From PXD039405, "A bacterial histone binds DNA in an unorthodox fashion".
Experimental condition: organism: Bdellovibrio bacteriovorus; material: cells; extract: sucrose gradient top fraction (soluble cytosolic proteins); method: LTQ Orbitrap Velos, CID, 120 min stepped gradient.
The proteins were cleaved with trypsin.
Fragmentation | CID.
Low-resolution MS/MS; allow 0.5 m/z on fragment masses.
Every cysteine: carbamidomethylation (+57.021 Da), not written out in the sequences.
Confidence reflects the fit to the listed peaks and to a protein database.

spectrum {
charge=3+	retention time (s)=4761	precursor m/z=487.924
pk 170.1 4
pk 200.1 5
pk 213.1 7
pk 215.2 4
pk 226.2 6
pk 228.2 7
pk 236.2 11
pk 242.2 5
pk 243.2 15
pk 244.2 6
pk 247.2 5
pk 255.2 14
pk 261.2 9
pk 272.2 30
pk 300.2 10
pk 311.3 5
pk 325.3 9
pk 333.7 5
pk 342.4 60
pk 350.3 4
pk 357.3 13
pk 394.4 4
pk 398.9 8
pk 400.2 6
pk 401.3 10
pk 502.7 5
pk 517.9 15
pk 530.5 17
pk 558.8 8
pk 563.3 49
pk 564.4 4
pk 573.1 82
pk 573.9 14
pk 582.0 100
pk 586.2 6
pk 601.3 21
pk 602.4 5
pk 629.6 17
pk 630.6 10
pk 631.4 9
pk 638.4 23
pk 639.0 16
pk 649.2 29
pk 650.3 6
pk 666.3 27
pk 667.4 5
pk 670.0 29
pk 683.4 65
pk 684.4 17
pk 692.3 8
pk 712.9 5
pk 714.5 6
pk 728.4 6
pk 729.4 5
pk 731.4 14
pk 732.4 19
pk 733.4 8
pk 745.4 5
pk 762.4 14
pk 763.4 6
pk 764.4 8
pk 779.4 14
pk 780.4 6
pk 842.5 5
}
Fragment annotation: y4++ (236.2); y5 (586.2); y6 (683.4); y6++ (342.4); y7++ (398.9); y9++ (517.9); y10++ (582.0); b2 (300.2); b5 (666.3); b6 (779.4); b5-NH3 (649.2); a2 (272.2); a3 (400.2); y11++ or a5 (638.4); b5-NH3 iso1 (650.3); b5 iso1 (667.4); y6 iso1 (684.4); b6 iso1 (780.4)
Top hit: WIQTHIPDPAQR - confident, 99%
Modified residues: none
Theoretical neutral mass: 1460.7524 Da
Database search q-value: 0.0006
Species: Bdellovibrio bacteriovorus